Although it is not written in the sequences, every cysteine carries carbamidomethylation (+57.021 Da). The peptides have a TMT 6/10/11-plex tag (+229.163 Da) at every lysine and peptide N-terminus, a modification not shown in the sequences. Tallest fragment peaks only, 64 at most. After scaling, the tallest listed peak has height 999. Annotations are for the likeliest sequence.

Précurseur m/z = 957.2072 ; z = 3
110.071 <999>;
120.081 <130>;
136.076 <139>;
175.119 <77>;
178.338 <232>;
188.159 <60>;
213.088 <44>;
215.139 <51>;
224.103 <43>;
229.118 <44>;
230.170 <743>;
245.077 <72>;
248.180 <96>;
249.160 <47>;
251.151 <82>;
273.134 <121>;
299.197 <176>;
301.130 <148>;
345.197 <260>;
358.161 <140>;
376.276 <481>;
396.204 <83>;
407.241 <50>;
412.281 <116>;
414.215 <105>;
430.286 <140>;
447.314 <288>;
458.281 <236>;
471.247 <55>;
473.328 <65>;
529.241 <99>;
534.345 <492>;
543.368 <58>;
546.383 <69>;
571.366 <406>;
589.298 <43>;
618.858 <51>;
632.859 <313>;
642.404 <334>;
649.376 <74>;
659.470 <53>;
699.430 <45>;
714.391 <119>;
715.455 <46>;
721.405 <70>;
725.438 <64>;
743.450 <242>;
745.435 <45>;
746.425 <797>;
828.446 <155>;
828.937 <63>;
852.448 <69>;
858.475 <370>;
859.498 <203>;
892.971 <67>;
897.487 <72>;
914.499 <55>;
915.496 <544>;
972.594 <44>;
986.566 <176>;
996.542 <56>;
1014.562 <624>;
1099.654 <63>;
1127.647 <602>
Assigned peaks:
110.071	imm H
136.076	imm Y
213.088	internal-PD
229.118	internal-ID
230.170	cleaved tag
245.077	internal-DE
251.151	internal-IH
273.134	internal-HY-CO
301.130	internal-HY
345.197	b1
358.161	internal-IDE
376.276	y1
407.241	internal-GVIH
414.215	internal-IHY
430.286	a2
447.314	y2
458.281	b2
471.247	internal-IDEL
529.241	internal-HYID
534.345	y3
543.368	a3
571.366	b3
632.859	b10++
642.404	b4
649.376	y4
714.391	b11++
715.455	a5
725.438	b5-H2O
743.450	b5
746.425	y5
828.446	b13++
858.475	b6
892.971	b14++
897.487	b7-H2O
915.496	b7
972.594	y7
986.566	a8
1014.562	b8
1099.654	a9
1127.647	b9
Best hit: DILATN[Deamidated]GVIHYIDELLIPDSAK
Conf.: 0.99
Mods: deamidation on N6; Molecular formula: C125[13C]8H215N27[15N]2O40; Precursor mass error: +3.7 ppm; Cleavages seen: 19 of 21; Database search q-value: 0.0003; Precursor neutral mass: 2868.600 Da

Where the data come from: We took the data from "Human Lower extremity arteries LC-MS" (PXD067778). Material from Homo sapiens was analysed. Enzymatic digestion was performed using trypsin. Fragmentation by HCD; spectra measured on TripleTOF 5600.